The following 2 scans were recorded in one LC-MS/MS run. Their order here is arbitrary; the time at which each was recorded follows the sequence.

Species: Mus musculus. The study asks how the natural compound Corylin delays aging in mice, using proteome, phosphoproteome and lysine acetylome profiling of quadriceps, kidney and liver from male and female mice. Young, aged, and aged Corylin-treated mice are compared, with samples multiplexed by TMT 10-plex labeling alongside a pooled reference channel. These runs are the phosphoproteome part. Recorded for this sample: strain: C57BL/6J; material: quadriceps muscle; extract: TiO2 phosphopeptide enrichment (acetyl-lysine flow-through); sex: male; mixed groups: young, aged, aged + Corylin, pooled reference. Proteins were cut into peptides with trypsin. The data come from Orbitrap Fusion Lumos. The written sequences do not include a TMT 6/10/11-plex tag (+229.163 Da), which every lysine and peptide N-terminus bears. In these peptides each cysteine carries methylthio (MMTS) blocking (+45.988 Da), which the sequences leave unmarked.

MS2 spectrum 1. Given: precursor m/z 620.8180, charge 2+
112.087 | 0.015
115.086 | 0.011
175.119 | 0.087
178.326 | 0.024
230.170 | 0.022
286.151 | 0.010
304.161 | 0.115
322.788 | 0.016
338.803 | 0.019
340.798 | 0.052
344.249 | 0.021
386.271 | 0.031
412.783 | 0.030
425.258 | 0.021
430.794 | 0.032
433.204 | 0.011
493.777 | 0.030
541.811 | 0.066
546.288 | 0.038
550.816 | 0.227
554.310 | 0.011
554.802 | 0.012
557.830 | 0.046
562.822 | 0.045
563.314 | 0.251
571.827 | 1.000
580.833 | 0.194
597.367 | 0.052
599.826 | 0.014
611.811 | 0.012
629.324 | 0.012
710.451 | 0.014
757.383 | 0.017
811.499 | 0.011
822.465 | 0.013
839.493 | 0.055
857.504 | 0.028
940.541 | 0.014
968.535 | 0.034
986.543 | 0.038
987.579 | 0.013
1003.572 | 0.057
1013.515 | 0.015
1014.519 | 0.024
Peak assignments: 112.087: R-NH3 immonium, 175.119: y1, 230.170: whole tag, 286.151: y2-H2O, 304.161: y2, 386.271: b1, 433.204: y3, 546.288: y4, 571.827: precursor-H3PO4++, 597.367: b3-H3PO4, 611.811: precursor-H2O++, 629.324: y5-H3PO4, 710.451: b4-H3PO4, 757.383: y6-H3PO4, 839.493: b5-H3PO4, 968.535: b6-H3PO4
Proposed sequence: RQT[Phospho]IEER, probability 0.99
Elution time: 13.3 minutes

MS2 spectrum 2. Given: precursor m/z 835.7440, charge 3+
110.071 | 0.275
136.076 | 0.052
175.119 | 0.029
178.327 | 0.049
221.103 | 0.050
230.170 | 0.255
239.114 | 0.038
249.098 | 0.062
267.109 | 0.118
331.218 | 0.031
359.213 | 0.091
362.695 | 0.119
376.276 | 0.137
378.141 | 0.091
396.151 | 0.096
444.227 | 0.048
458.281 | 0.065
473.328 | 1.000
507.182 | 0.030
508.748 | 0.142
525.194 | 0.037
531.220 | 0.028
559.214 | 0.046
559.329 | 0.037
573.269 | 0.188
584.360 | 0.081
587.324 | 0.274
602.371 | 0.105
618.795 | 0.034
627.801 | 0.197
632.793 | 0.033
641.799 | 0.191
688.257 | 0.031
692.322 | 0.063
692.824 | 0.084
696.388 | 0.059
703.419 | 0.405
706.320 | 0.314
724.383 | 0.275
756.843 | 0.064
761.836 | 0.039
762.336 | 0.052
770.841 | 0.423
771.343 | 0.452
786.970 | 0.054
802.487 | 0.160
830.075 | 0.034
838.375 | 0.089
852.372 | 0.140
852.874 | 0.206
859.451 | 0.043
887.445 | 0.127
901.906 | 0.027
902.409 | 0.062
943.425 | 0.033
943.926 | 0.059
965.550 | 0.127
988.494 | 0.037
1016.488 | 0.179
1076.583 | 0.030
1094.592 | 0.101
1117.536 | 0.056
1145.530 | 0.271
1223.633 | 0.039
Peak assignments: 110.071: H immonium, 136.076: Y immonium, 230.170: whole tag, 239.114: internal EH-CO, 249.098: internal EH-H2O, 267.109: internal EH, 331.218: a1, 359.213: b1, 362.695: b4++, 376.276: y1, 378.141: internal EEH-H2O, 396.151: internal EEH, 444.227: b5++, 458.281: b2, 473.328: y2, 508.748: b6++, 525.194: internal EEHE, 559.214: internal EHYE, 559.329: a3, 573.269: b7++, 584.360: y3-H2O, 587.324: b3, 602.371: y3, 632.793: b8-H2O++, 641.799: b8++, 696.388: a4, 703.419: y4, 706.320: b9++, 724.383: b4, 761.836: b10-H2O++, 762.336: b10-H2O++ isotope, 770.841: b10++, 771.343: b10++ isotope, 802.487: y5, 830.075: precursor-NH3+++, 852.372: b11++, 852.874: b11++ isotope, 859.451: a5, 887.445: b5, 901.906: b12++, 943.425: b13-H2O++, 943.926: b13-H2O++ isotope, 965.550: y6, 988.494: a6, 1016.488: b6, 1076.583: y7-H2O, 1094.592: y7, 1117.536: a7, 1145.530: b7, 1223.633: y8
Proposed sequence: EVEHYEEHEEYVTEPK, probability 0.99
Elution time: 35.8 minutes